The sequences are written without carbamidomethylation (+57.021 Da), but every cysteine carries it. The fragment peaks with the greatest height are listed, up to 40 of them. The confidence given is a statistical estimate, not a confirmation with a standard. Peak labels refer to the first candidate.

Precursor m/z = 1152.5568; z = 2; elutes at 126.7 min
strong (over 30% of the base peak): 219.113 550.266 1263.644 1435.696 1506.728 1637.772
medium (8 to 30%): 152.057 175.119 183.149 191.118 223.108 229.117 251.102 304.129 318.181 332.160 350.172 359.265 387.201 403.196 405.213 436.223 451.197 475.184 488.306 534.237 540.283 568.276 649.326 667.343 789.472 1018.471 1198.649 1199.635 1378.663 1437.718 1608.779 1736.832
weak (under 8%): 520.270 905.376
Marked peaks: 359.265 is y3, 488.306 is y4, 789.472 is y7, 1263.644 is y11, 1378.663 is y12, 1435.696 is y13, 1506.728 is y14, 1637.772 is y15, 1736.832 is y16, 219.113 is b2, 318.181 is b3, 405.213 is b4, 568.276 is b5, 667.343 is b6, 387.201 is b4-H2O, 550.266 is b5-H2O, 649.326 is b6-H2O, 191.118 is a2, 540.283 is a5, 223.108 is internal-SY-CO, 251.102 is internal-SY, 332.160 is internal-VSY-H2O, 350.172 is internal-VSY, 475.184 is internal-DPDF
Sequence: AFVSYVMAGDPDFDTSLELVK (99%)
Mods: none
Formula: C105H158N22O34S
Monoisotopic mass: 2303.1032 Da
Matched intensity: 73%
Protein: Tryptophan synthase alpha chain (trpA, Q5LV87)
Protein's organism: Ruegeria pomeroyi
Observed mass: 2303.099 Da

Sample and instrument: Species listed for the study: Alteromonas macleodii and Ruegeria pomeroyi DSS-3. Sample details: strain: DSS-3; material: cells; medium: glucose + acetate. The digesting enzyme was trypsin. Acquisition instrument: Orbitrap Fusion.